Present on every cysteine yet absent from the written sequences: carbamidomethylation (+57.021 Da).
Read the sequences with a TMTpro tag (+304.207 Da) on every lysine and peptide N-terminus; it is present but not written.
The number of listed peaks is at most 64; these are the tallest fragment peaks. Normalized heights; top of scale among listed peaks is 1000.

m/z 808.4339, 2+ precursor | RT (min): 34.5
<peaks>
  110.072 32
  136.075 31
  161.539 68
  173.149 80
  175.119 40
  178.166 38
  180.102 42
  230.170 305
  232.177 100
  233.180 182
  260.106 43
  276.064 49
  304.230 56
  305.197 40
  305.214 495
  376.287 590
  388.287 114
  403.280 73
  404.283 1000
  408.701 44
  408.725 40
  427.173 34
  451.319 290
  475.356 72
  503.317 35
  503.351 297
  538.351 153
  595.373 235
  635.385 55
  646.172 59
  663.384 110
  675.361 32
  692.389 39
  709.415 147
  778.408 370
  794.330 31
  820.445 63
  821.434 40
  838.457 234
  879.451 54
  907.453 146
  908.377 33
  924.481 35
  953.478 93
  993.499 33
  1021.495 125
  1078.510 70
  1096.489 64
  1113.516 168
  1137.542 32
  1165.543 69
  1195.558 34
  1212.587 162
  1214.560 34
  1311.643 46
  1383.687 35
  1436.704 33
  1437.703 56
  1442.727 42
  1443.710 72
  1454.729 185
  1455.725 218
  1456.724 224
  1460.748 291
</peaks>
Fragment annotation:
  451.319 y1
  538.351 y2
  595.373 y3
  709.415 y4
  838.457 y5
  953.478 y6
  1113.516 y7
  1212.587 y8
  404.283 b1
  503.351 b2
  663.384 b3
  778.408 b4
  907.453 b5
  1021.495 b6
  1078.510 b7
  1165.543 b8
  692.389 y4-NH3
  820.445 y5-H2O
  821.434 y5-NH3
  1096.489 y7-NH3
  1195.558 y8-NH3
  376.287 a1
  475.356 a2
  635.385 a3
  879.451 a5
  993.499 a6
  260.106 VC internal
  276.064 CD internal
  305.214 tag ion
Putative peptide: VVCDENGSK
Certainty: 0.99
PTMs: only the fixed ones
Bond coverage: 8 of 8
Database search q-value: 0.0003
Neutral mass: 1614.853 Da
Order not fixed by the main ion series: none

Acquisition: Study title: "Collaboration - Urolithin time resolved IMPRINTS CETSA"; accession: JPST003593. The sample was prepared from Homo sapiens. Recorded for this sample: strain: HEK293; material: cells; fraction: 8. The digesting enzyme was trypsin. Mass spectrometer: Q Exactive. Fragmentation method: HCD.